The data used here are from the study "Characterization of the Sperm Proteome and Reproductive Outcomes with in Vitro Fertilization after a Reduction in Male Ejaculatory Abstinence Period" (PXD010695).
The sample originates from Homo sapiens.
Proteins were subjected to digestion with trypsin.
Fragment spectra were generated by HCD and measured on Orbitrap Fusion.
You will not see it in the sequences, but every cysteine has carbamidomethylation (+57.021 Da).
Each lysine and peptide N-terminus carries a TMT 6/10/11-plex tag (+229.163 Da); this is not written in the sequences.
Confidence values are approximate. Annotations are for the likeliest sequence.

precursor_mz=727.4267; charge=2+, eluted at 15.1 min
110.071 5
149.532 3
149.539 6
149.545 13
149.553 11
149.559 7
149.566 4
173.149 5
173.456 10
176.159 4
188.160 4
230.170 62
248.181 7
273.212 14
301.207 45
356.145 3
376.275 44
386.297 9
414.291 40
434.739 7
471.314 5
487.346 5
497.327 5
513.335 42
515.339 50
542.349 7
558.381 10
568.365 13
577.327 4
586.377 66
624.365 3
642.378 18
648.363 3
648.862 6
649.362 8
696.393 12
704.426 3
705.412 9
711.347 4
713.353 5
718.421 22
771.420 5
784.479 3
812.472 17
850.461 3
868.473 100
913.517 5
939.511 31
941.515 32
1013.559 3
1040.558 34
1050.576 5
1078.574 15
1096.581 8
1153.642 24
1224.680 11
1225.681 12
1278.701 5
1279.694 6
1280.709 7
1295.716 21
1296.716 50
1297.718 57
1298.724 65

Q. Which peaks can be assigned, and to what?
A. y_1 +K (376.275) | y_2 +H (513.335) | y_3 +E (642.378) | y_4 +E (771.420) | y_5 +P (868.473) | y_5(2+) (434.739) | y_6 +A (939.511) | y_7 +T (1040.558) | y_8 +L (1153.642) | y_8(2+) (577.327) | b_1 +A (301.207) | b_2 +L (414.291) | b_3 +T (515.339) | b_4 +A (586.377) | b_6 +PE (812.472) | b_7 +E (941.515) | b_8 +H (1078.574) | y_3-18 (624.365) | y_5-18 (850.461) | b_3-18 (497.327) | b_4-18 (568.365) | a_1 (273.212) | a_2 (386.297) | a_3 (487.346) | a_4 (558.381) | a_6 (784.479) | a_7 (913.517) | a_8 (1050.576) | precursor-18(2+) (718.421) | PEE internal (356.145) | imm(H) (110.071) | tag ion (230.170)

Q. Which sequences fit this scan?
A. ALTAPEEHK
Certainty: 99%
Lower-ranked matches: none